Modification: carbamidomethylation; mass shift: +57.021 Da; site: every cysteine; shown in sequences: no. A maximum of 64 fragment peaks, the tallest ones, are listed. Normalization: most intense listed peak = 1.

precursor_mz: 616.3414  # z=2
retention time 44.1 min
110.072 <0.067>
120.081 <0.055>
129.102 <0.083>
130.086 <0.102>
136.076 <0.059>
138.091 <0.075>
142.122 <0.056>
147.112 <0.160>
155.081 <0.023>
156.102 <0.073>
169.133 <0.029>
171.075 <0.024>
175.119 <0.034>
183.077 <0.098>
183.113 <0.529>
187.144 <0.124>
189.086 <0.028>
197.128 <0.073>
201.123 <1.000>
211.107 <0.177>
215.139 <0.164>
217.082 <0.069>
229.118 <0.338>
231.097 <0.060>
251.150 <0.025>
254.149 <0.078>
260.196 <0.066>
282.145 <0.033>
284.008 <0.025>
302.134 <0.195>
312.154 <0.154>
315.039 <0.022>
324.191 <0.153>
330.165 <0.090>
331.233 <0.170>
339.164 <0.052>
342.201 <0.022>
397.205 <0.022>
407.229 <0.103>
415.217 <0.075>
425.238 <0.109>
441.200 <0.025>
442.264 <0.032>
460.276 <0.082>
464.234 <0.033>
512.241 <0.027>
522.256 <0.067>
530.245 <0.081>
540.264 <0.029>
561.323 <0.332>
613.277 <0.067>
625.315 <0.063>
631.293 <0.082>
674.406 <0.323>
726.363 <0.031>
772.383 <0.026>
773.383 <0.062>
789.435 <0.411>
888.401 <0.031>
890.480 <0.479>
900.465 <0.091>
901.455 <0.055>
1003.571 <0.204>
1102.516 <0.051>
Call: Q[Deamidated]VLTDITEAIK
P(correct): 99%
Also possible: n/a
Calculated mass: 1230.6707 Da
Error: -2.0 ppm
Share of listed intensity explained: 71%
Bond coverage: 9 of 10
Marked peaks: y(1) at 147.112 | y(2) at 260.196 | y(3) at 331.233 | y(4) at 460.276 | y(5) at 561.323 | y(6) at 674.406 | y(7) at 789.435 | y(8) at 890.480 | y(9) at 1003.571 | b(2) at 229.118 | b(3) at 342.201 | b(8) at 901.455 | y(1)-H2O at 129.102 | y(1)-NH3 at 130.086 | y(4)-H2O at 442.264 | b(2)-H2O at 211.107 | b(3)-H2O at 324.191 | b(4)-H2O at 425.238 | b(5)-H2O at 540.264 | a(2) at 201.123 | internal LT-CO at 187.144 | internal TD-CO at 189.086 | internal LT-H2O at 197.128 | internal LT at 215.139 | internal TD at 217.082 | internal TE at 231.097 | internal TEA at 302.134 | internal LTD-H2O at 312.154 | internal LTD at 330.165 | internal ITEA at 415.217

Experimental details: Material from Homo sapiens was analysed. For these spectra the fragmentation method was HCD.